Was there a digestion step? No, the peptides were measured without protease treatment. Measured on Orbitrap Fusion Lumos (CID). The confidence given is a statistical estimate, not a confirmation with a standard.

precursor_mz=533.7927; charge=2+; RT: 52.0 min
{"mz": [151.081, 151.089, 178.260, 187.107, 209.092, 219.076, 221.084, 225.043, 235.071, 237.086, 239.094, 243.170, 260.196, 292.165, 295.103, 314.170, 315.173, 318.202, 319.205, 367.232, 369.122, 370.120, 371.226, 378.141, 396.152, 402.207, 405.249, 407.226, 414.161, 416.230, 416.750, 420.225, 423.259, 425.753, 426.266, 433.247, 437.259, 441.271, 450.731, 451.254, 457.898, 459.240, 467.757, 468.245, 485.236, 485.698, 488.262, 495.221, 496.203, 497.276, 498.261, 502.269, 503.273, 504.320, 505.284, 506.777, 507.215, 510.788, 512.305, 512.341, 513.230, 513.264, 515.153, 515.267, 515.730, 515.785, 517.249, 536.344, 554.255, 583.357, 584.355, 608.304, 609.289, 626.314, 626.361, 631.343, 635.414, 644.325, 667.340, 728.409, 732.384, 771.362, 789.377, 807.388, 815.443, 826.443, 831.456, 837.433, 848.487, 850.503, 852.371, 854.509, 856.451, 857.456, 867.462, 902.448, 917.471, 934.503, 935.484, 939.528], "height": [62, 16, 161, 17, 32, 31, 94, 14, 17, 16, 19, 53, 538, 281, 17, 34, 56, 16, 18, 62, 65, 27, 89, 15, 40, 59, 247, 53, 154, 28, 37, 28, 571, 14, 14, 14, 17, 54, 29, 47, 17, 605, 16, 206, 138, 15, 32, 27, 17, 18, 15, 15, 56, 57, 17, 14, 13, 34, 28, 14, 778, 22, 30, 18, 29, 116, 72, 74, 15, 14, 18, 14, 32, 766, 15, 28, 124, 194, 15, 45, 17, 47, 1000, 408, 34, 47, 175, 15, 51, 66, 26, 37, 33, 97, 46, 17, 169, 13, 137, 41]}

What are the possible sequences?
1) ESSQVLYKL (confident)

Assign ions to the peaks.
y2-NH3 at 243.170, y2 at 260.196, YK internal at 292.165, y3-H2O at 405.249, b4-H2O at 414.161, y7-H2O++ at 416.750, y3 at 423.259, y7++ at 425.753, b8-H2O++ at 459.240, b8++ at 468.245, VLYK internal at 504.320, b5-H2O at 513.230, y4 at 536.344, b6-H2O at 626.314, y5 at 635.414, b6 at 644.325, b7-H2O at 789.377, b7 at 807.388, y7 at 850.503, b8-H2O at 917.471, b8 at 935.484

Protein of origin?
tRNA (32-2'-O)-methyltransferase regulator THADA (THADA, Q6YHU6), residues 695 to 703.

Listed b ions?
b6, b7 and b8.

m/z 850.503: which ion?
Identity of m/z 850.503: y7 - the last 7 residues (SQVLYKL), charge 1+.

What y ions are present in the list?
y2, y3, y4, y5 and y7.